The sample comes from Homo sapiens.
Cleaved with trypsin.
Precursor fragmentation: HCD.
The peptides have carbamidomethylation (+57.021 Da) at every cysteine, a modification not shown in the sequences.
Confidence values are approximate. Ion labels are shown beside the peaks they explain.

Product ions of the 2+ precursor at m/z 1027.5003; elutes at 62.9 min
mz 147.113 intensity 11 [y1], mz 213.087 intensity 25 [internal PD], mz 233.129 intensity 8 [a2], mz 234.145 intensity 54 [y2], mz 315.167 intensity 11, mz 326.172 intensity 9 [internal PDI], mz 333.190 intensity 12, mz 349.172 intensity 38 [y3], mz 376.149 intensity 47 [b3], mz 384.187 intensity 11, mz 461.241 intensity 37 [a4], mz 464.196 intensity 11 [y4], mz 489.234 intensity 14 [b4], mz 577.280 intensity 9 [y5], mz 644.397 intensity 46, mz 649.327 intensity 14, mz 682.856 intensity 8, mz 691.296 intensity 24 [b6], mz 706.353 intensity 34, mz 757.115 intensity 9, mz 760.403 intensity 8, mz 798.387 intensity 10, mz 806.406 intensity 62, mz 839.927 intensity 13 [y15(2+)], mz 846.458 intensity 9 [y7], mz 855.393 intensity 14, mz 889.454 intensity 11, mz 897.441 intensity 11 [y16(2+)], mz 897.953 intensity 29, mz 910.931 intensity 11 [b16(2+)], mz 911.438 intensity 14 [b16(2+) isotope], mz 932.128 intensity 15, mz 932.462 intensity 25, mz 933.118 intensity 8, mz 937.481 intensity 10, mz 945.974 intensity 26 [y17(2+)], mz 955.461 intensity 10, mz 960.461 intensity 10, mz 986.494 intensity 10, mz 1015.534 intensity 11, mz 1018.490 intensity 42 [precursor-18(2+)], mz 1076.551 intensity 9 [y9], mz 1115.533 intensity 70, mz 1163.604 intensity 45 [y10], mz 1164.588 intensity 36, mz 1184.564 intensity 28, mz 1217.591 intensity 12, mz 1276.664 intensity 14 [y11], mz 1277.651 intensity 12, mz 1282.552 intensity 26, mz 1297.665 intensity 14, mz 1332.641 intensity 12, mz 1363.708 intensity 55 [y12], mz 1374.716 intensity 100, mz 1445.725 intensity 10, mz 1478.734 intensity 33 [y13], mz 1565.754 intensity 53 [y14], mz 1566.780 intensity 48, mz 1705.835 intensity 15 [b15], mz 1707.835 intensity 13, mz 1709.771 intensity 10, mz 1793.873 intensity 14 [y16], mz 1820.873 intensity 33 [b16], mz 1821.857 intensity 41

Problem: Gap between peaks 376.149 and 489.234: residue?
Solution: gap=113.085; residue=leucine or isoleucine (L/I); residue mass=113.084

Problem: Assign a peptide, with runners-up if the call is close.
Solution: YPDISDSISTERILDDSK
Estimated confidence: 99%
Close rivals: n/a

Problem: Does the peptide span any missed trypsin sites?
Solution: 1 (after R12).

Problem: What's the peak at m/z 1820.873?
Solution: At m/z 1820.873 the ion is b16, which denotes the first 16 residues (YPDISDSISTERILDD), charge 1+.

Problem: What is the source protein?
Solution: MAX gene-associated protein (MGA, Q8IWI9), residues 553 to 570.